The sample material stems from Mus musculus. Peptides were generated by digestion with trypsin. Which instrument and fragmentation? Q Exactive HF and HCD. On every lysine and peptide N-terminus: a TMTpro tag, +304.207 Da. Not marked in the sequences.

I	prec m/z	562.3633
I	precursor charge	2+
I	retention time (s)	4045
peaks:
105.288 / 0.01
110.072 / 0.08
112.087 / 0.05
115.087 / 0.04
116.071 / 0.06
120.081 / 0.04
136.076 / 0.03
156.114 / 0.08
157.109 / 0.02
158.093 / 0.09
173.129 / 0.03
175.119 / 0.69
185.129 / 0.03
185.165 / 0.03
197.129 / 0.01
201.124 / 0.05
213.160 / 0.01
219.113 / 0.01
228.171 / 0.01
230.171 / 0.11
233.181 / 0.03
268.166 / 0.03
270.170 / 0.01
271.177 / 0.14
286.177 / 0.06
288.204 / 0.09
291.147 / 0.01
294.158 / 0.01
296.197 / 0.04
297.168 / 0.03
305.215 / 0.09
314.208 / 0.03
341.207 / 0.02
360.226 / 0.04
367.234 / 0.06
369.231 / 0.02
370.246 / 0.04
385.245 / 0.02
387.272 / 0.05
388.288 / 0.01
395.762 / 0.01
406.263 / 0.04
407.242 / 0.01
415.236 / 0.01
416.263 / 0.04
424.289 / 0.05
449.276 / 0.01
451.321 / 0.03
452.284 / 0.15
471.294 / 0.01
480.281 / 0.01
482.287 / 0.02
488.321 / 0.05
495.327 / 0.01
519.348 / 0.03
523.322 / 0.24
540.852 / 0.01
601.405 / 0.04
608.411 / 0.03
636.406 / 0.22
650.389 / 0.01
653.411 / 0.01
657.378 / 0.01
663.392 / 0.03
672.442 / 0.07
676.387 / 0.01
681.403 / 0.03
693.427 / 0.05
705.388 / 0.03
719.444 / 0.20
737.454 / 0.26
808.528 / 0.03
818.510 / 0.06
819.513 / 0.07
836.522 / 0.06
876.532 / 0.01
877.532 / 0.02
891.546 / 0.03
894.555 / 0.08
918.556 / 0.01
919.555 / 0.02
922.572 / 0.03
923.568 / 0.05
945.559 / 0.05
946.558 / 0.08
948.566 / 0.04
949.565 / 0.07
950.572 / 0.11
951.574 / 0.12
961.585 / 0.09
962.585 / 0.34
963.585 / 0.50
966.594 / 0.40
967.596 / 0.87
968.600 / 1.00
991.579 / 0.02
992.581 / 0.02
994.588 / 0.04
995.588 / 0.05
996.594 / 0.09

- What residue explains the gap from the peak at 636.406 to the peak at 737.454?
  The interval measures 101.048 and matches threonine (T), residue mass 101.048.

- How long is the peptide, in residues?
  Peptide length = 7 residues.

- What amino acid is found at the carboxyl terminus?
  It is arginine (R).

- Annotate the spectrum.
  175.119 -> y1; 288.204 -> y2; 387.272 -> y3; 488.321 -> y4; 601.405 -> y5; 672.442 -> y6; 452.284 -> b1; 523.322 -> b2; 636.406 -> b3; 737.454 -> b4; 836.522 -> b5; 157.109 -> y1-H2O; 158.093 -> y1-NH3; 271.177 -> y2-NH3; 370.246 -> y3-NH3; 471.294 -> y4-NH3; 719.444 -> b4-H2O; 818.510 -> b5-H2O; 424.289 -> a1; 495.327 -> a2; 608.411 -> a3; 808.528 -> a5; 268.166 -> internal ALT-H2O; 286.177 -> internal ALT; 296.197 -> internal LTV-H2O; 314.208 -> internal LTV; 385.245 -> internal ALTV; 112.087 -> R-NH3 immonium; 120.081 -> F immonium; 305.215 -> intact tag

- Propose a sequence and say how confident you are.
  FALTVIR
Est. probability: 0.99
Next best: none

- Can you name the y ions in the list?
  y1, y2, y3, y4, y5 and y6.